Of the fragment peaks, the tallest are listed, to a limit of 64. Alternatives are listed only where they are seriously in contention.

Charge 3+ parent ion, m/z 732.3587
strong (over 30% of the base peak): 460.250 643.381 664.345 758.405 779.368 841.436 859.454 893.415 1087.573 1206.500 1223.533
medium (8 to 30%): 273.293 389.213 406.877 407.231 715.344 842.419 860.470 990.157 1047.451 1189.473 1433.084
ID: KVTTNVDTIDTNNDGFANQK
Assignment confidence: confident
Modified residues: none; Elemental formula: C91H147N27O36; Monoisotopic mass: 2194.0502 Da; Matched intensity: 76%; Backbone bonds with an ion: 10 of 19; Protein match: SEA domain-containing protein (RvY_16132-1, A0A1D1VXD4); Neutral mass: 2194.054 Da
Labelled peaks:
ion	m/z
y3	389.213
y4	460.250
b6	643.381
y6	664.345
b7	758.405
y7	779.368
b8-18	841.436
b8-17	842.419
b8	859.454
y8	893.415
b10	1087.573
y11-17	1206.500
y11	1223.533

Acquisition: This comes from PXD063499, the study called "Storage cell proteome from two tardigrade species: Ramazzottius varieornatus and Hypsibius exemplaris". Organisms in this study: Ramazzottius varieornatus and Hypsibius exemplaris. Experimental condition: material: storage cells; treatment: starved 48 h. Digestion protease: trypsin. Acquisition details: instrument Orbitrap Exploris 480, fragmentation HCD.